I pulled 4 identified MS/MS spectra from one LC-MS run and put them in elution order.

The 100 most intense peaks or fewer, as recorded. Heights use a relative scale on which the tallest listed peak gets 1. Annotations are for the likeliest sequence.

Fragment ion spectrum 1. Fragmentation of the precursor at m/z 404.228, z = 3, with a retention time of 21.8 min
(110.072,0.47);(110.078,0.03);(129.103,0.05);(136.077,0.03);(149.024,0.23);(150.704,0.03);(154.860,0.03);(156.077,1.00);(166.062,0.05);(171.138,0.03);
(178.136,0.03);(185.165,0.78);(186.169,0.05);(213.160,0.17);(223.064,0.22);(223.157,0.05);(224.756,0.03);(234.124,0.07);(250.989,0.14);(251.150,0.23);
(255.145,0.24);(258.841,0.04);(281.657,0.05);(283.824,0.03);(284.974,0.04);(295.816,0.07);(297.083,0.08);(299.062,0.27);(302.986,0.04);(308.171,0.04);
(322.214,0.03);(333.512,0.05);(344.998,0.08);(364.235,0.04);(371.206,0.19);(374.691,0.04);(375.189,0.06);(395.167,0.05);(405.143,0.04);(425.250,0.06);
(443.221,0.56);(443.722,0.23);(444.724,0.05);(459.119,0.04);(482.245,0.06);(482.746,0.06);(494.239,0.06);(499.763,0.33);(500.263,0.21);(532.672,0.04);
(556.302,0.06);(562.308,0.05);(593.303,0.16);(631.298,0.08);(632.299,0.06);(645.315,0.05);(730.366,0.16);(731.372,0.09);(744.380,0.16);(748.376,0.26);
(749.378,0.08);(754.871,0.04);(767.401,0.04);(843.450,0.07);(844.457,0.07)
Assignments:
  110.07 imm. H
  156.08 y1+
  185.17 a2+
  186.17 a2+ isotope
  213.16 b2+
  223.16 internal LH-CO
  251.15 internal LH
  255.15 y2+
  281.66 y5++
  295.82 y8+++
  308.17 internal LHG
  333.51 y9+++
  364.24 internal ILH
  371.21 y10+++
  374.69 y7++
  395.17 internal GEHA
  425.25 y4+
  443.22 y8++
  443.72 y8++ isotope
  499.76 y9++
  500.26 y9++ isotope
  556.30 y10++
  562.31 y5+
  730.37 y7-H2O+
  731.37 y7-H2O+ isotope
  748.38 y7+
  749.38 y7+ isotope
Candidate: VILHGEHAVVH
Probability correct: 99%
Molecular formula: C55H87N17O14
Backbone bonds with an ion: 8 of 10
From protein: Mevalonate kinase (MVK, Q03426)
Protein's organism: Homo sapiens

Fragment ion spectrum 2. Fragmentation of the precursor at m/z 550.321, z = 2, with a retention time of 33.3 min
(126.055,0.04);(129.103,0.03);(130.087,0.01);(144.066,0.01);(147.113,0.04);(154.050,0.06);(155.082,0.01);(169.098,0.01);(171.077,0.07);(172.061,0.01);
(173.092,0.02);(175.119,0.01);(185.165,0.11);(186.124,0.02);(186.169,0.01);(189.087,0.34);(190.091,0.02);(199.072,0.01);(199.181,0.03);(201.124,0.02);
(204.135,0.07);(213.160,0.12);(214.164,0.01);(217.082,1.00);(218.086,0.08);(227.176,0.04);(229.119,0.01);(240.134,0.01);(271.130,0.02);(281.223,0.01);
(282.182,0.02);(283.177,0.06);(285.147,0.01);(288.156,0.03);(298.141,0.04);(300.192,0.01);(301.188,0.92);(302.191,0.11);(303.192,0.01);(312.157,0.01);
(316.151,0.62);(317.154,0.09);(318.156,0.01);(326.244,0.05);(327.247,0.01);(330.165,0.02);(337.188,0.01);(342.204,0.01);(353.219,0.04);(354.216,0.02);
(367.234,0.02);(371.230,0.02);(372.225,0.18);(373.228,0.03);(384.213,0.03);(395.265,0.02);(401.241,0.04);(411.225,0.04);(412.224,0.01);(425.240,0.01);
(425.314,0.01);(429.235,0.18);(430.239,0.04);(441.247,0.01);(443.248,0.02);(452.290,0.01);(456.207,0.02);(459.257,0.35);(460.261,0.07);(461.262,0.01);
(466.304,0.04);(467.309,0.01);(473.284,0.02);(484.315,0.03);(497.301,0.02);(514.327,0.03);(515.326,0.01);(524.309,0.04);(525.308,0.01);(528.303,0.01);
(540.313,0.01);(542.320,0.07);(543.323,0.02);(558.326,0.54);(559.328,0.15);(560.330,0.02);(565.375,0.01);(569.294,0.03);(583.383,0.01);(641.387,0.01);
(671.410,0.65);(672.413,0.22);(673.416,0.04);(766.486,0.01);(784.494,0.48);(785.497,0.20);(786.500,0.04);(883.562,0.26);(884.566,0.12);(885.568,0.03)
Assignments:
  129.10 y1-H2O+
  130.09 y1-NH3+
  147.11 y1+
  155.08 internal PG
  169.10 internal AP
  185.17 internal VL-CO
  186.12 y2-H2O+
  186.17 internal VL-CO isotope
  189.09 a2+
  190.09 a2+ isotope
  199.07 b2-H2O+
  199.18 internal LL-CO
  201.12 internal EV-CO
  204.14 y2+
  213.16 internal VL
  214.16 internal VL isotope
  217.08 b2+
  218.09 b2+ isotope
  227.18 internal LL
  229.12 internal EV
  282.18 internal LVS-H2O
  283.18 y3-H2O+
  288.16 a3+
  298.14 b3-H2O+
  300.19 internal LVS
  301.19 y3+
  302.19 y3+ isotope
  303.19 y3+ 2nd isotope
  316.15 b3+
  317.15 b3+ isotope
  318.16 b3+ 2nd isotope
  326.24 internal VLL
  327.25 internal VLL isotope
  342.20 internal EVL
  354.22 y4-H2O+
  371.23 internal LVSA
  372.23 y4+
  373.23 y4+ isotope
  401.24 a4+
  411.23 b4-H2O+
  425.31 internal VLLV
  429.24 b4+
  430.24 b4+ isotope
  441.25 y5-H2O+
  459.26 y5+
  460.26 y5+ isotope
  461.26 y5+ 2nd isotope
  514.33 a5+
  515.33 a5+ isotope
  524.31 b5-H2O+
  525.31 b5-H2O+ isotope
  540.31 y6-H2O+
  542.32 b5+
  543.32 b5+ isotope
  558.33 y6+
  559.33 y6+ isotope
  560.33 y6+ 2nd isotope
  641.39 b6+
  671.41 y7+
  672.41 y7+ isotope
  673.42 y7+ 2nd isotope
  766.49 y8-H2O+
  784.49 y8+
  785.50 y8+ isotope
  786.50 y8+ 2nd isotope
  883.56 y9+
  884.57 y9+ isotope
  885.57 y9+ 2nd isotope
Candidate: SEVLLVSAPGK
Probability correct: 99%
Molecular formula: C49H86N12O16
Backbone bonds with an ion: 9 of 10
From protein: Mevalonate kinase (MVK, Q03426)
Protein's organism: Homo sapiens

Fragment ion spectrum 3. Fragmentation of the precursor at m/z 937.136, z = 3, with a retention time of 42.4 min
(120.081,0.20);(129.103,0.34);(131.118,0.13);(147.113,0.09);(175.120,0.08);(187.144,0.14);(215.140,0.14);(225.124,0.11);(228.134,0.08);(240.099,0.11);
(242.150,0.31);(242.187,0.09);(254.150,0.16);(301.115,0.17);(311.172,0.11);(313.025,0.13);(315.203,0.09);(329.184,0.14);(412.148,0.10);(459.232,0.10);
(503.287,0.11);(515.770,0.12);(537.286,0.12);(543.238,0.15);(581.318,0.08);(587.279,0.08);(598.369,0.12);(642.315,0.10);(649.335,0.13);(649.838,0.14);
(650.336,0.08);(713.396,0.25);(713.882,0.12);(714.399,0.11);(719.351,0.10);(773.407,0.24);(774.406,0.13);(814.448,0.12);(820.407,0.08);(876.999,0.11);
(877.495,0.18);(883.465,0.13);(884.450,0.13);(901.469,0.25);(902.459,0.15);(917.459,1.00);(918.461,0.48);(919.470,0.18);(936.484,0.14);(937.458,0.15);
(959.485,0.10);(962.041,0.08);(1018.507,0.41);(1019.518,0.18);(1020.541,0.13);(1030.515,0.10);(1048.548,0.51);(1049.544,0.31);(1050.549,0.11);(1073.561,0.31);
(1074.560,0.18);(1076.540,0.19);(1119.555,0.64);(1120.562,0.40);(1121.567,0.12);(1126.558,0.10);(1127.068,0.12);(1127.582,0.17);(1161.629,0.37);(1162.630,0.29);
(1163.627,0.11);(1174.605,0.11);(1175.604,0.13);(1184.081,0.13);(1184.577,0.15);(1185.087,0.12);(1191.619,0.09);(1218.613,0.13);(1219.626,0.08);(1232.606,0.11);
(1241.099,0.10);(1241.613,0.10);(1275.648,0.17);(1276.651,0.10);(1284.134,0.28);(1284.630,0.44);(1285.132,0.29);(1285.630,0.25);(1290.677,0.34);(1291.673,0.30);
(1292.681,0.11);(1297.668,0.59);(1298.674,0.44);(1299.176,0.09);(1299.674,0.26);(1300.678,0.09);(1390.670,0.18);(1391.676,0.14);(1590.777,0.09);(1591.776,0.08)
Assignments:
  120.08 imm. F
  129.10 y1-H2O+
  147.11 y1+
  228.13 internal QV
  242.15 internal LQ
  301.12 internal QGD
  311.17 internal LQS-H2O
  329.18 internal LQS
  459.23 y8++
  503.29 y4+
  515.77 b9-H2O++
  543.24 internal PTSEQ
  581.32 b10++
  598.37 b5+
  642.32 internal PTSEQV
  713.40 b6+
  714.40 b6+ isotope
  719.35 y6+
  814.45 b7+
  820.41 y7+
  883.47 b8-H2O+
  884.45 b8-NH3+
  901.47 b8+
  917.46 y8+
  918.46 y8+ isotope
  919.47 y8+ 2nd isotope
  1018.51 y9+
  1019.52 y9+ isotope
  1048.55 b9+
  1049.54 b9+ isotope
  1050.55 b9+ 2nd isotope
  1119.56 y10+
  1120.56 y10+ isotope
  1121.57 y10+ 2nd isotope
  1161.63 b10+
  1162.63 b10+ isotope
  1163.63 b10+ 2nd isotope
  1218.61 y11+
  1219.63 y11+ isotope
  1290.68 b11+
  1291.67 b11+ isotope
  1292.68 b11+ 2nd isotope
  1390.67 y13+
  1391.68 y13+ isotope
  1590.78 b14+
  1591.78 b14+ isotope
Candidate: RLQSLDTSFLEQGDVTTPTSEQVEK via the M+1 peak
Probability correct: 90%
Molecular formula: C119H194N32O46
Backbone bonds with an ion: 16 of 24
From protein: Mevalonate kinase (MVK, Q03426)
Protein's organism: Homo sapiens

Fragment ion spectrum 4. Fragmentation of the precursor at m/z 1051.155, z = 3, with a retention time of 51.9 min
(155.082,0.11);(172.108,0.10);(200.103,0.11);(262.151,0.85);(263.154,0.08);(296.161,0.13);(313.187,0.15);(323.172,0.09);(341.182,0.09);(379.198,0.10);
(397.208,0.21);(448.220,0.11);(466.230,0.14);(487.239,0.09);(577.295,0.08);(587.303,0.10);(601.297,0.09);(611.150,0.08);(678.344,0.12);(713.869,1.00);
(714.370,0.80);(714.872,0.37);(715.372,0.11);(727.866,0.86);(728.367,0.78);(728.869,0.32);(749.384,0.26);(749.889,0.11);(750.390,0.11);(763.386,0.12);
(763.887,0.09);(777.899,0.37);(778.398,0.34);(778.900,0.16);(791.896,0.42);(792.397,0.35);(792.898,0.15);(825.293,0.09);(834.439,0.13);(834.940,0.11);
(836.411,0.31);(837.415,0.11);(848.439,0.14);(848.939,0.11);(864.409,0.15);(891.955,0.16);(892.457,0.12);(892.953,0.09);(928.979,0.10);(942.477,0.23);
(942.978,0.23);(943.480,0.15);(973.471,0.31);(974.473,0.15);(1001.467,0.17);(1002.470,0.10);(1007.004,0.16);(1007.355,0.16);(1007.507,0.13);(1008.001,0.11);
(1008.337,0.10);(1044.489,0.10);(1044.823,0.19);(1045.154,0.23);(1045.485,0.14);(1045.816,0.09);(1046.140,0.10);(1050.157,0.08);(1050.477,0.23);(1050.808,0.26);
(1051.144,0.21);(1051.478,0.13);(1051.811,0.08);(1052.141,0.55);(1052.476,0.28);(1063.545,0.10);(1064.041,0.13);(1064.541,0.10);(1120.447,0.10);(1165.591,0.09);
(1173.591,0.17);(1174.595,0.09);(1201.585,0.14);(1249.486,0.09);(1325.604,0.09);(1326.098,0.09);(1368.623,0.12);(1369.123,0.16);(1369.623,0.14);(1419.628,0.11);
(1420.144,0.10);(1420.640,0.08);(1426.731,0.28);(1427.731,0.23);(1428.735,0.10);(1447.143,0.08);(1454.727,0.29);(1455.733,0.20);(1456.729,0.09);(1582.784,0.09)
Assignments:
  262.15 y2+
  263.15 y2+ isotope
  341.18 internal PGVS
  397.21 b4-H2O+
  487.24 y9++
  577.30 y5+
  587.30 y11++
  678.34 y6+
  713.87 y14++
  714.37 y14++ isotope
  714.87 y14++ 2nd isotope
  715.37 y14++ 3rd isotope
  749.38 y7+
  750.39 y7+ isotope
  777.90 y16++
  778.40 y16++ isotope
  778.90 y16++ 2nd isotope
  834.44 y17++
  834.94 y17++ isotope
  836.41 y8+
  837.42 y8+ isotope
  973.47 y9+
  974.47 y9+ isotope
  1173.59 y11+
  1174.60 y11+ isotope
  1426.73 y14+
  1427.73 y14+ isotope
  1428.74 y14+ 2nd isotope
Candidate: (+42.01)-ALTSC(+57.02)GFDC(+57.02)LETSIGAPGVSIHSATSLDSR
Probability correct: 98%
Molecular formula: C131H211N37O49S2
Backbone bonds with an ion: 10 of 29
From protein: Mevalonate kinase (MVK, Q03426)
Protein's organism: Homo sapiens

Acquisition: Origin (species): Homo sapiens. Fragmentation: HCD.